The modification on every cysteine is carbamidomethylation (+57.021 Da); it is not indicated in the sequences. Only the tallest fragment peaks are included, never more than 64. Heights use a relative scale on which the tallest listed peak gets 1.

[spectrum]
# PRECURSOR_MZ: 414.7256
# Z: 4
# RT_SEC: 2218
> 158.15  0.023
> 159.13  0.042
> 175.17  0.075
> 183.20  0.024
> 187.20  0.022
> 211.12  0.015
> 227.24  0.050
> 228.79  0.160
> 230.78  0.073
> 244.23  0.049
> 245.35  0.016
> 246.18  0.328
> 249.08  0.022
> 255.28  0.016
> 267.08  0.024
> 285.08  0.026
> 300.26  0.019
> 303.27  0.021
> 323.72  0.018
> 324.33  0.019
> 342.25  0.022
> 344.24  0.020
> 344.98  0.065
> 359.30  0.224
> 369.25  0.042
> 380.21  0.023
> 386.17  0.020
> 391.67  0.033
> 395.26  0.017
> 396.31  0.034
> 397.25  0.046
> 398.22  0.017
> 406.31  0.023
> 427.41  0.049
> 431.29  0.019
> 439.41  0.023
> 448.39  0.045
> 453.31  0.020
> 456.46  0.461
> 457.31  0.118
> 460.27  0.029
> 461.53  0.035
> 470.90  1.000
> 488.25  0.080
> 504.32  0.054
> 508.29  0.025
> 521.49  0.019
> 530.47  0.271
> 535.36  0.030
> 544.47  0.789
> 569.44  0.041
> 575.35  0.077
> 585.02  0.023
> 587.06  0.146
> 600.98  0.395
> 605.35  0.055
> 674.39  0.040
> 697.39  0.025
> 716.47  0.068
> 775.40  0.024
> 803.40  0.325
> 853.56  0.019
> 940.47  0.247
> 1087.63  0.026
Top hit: SRPFWEHFLPIAR 0.99
Cleavages seen: 10 of 12
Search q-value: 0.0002
Order not shown by the fragments: S1-R2, P3-F4
Peaks accounted for: 158.15 y1-NH3 | 159.13 imm(W) | 175.17 y1 | 227.24 b2-NH3 | 228.79 y4^2+ | 244.23 b2 | 246.18 y2 | 342.25 y3-NH3 | 359.30 y3 | 427.41 y7^2+ | 456.46 y4 | 457.31 y4 isotope | 460.27 a4 | 470.90 b7^2+ | 488.25 b4 | 544.47 b8^2+ | 569.44 y5 | 585.02 y9^2+ | 600.98 b9^2+ | 674.39 b5 | 716.47 y6 | 803.40 b6 | 853.56 y7 | 940.47 b7 | 1087.63 b8

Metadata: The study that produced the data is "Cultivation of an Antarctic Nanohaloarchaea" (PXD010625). Experimental condition: run type: fraction series; organism: Candidatus Nanohaloarchaeum antarcticus with Halorubrum lacusprofundi (enrichment co-culture); material: cells (whole cell protein extract); extract: SDS-PAGE gel slice, in-gel trypsin digest; fraction: gel slice 52-95 kDa. Proteins were cut into peptides with trypsin. Instrument used: Orbitrap Fusion Lumos. Fragment masses are of low resolution, good to about 0.5 m/z.